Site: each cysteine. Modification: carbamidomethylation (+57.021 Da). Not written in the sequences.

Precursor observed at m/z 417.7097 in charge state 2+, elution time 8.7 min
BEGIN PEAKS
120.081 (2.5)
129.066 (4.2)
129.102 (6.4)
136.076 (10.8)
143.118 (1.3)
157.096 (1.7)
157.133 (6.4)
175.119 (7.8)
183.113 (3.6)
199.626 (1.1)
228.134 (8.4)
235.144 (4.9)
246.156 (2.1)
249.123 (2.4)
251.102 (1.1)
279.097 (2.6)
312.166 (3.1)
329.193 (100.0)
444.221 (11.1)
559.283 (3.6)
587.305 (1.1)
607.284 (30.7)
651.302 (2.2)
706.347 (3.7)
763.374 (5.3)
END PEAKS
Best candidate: AGVYDPGR (99%)
Molecular formula: C36H55N11O12
Monoisotopic mass: 833.4032 Da
Intensity explained: 86%
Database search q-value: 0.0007
Protein: Malate dehydrogenase (MDH2, A0A2B4RQH9)
Position in protein: 161-168
Explained peaks: y3 at 329.193; y5 at 607.284; y4 at 444.221; Y immonium at 136.076; b3 at 228.134; y1 at 175.119; internal-GV-CO at 129.102; y7 at 763.374; b2 at 129.066; y6 at 706.347; y3-NH3 at 312.166; internal-YD at 279.097; internal-GV at 157.096; internal-YD-CO at 251.102

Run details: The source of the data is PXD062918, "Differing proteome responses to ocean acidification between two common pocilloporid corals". Sample origin: Stylophora pistillata. Conditions of this sample: material: whole body tissue; treatment: seawater pCO2 ~480 ppm (control); time: 62 days; medium: seawater at 28 C; method: Q Exactive HF, label-free. The peptides come from proteins digested with trypsin. Tandem mass spectra were obtained by HCD.